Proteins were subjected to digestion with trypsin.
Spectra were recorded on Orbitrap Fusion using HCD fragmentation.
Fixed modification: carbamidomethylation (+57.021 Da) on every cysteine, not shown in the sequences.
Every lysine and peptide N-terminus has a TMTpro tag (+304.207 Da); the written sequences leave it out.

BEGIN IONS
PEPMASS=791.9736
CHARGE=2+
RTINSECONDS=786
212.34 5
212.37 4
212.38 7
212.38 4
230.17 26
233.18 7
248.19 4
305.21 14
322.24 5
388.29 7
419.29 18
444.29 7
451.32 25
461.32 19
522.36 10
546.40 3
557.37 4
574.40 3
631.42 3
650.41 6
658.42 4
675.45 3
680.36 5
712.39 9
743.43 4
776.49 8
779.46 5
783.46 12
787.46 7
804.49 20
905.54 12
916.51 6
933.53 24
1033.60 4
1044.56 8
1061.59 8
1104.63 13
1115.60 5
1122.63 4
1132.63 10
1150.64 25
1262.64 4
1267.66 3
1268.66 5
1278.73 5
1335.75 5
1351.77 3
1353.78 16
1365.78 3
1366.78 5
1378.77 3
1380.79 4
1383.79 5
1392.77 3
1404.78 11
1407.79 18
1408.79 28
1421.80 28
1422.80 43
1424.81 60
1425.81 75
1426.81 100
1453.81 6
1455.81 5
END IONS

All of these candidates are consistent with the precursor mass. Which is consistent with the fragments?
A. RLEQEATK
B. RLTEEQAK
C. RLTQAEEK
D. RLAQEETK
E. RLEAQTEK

Answer: B
b and y ions matched: 5 for A, 12 for B, 6 for C, 5 for D and 5 for E.

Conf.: 0.99
What each peak is: intact tag = 305.21, y1 = 451.32, b1 = 461.32, y2 = 522.36, a2 = 546.40, b2-NH3 = 557.37, b2 = 574.40, y3 = 650.41, b3-NH3 = 658.42, b3 = 675.45, a4 = 776.49, y4 = 779.46, precursor-NH3²⁺ = 783.46, b4-NH3 = 787.46, b4 = 804.49, a5 = 905.54, b5-NH3 = 916.51, b5 = 933.53, a6 = 1033.60, b6-NH3 = 1044.56, b6 = 1061.59, a7 = 1104.63, b7-NH3 = 1115.60, y7 = 1122.63, b7 = 1132.63